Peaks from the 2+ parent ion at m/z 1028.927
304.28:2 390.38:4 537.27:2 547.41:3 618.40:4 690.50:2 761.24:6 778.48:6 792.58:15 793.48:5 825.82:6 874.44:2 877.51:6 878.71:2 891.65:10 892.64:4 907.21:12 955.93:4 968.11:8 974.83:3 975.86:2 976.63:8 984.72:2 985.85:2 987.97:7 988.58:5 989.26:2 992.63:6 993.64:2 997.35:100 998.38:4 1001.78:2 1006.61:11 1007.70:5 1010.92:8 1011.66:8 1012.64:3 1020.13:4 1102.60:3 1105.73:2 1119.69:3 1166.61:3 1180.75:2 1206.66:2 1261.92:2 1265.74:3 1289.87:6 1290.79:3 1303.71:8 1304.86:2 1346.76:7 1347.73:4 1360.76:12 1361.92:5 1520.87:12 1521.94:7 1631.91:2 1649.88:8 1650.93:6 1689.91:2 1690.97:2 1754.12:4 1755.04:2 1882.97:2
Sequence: M[Oxidation]PYEC[Carbamidomethyl]GPSLDVC[Propionamide]AQDER [fair, 65%]; else MP[Oxidation]YEC[Carbamidomethyl]GPSLDVC[Propionamide]AQDER [speculative, 25%]
Organism: Homo sapiens; Precursor neutral mass: 2055.839 Da
Fragment ions, assuming the first:
  304.28 y2
  390.38 b3-H2O
  537.27 b4
  547.41 y4
  618.40 y5
  792.58 y6
  793.48 y6+i
  891.65 y7
  892.64 y7+i
  907.21 y15^2
  988.58 y8-H2O
  1006.61 y8
  1007.70 y8+i
  1020.13 precursor-H2O^2
  1102.60 y9-NH3
  1119.69 y9
  1166.61 b10
  1206.66 y10
  1265.74 b11
  1303.71 y11
  1304.86 y11+i
  1360.76 y12
  1361.92 y12+i
  1520.87 y13
  1521.94 y13+i
  1631.91 y14-H2O
  1649.88 y14
  1650.93 y14+i
  1882.97 b16

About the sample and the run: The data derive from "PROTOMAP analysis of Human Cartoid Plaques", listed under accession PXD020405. Sample: Homo sapiens. 100 µg protein extract separated on 10% SDS-PAGE; each lane cut into 22 bands, in-gel trypsin digestion; label-free LC-MS/MS on LTQ or LTQ Orbitrap Velos. Recorded for this sample: material: carotid atherosclerotic plaque tissue; clinical group: carotid atherosclerosis; method: SDS-PAGE in-gel tryptic digest, label-free LC-MS/MS; fraction: gel band 5. Proteolytic enzyme: trypsin. Method used for fragmentation: CID. Low-resolution MS/MS; allow 0.5 m/z on fragment masses.